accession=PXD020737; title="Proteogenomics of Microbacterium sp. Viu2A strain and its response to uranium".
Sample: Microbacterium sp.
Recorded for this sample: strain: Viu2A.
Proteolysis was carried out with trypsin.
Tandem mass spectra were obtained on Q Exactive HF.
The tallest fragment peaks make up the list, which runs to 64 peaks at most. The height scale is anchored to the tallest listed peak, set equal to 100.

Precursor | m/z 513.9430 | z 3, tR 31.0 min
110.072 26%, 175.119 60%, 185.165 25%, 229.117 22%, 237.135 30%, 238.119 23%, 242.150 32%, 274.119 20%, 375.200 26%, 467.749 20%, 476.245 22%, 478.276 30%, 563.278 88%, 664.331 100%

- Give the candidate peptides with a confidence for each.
  LQVHPTTVTSTAER
Confidence: confident, 99%

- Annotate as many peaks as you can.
  175.12: y(1), 375.20: y(3), 476.25: y(4), 563.28: y(5), 664.33: y(6), 242.15: b(2), 478.28: b(4), 237.14: VH internal, 110.07: imm(H)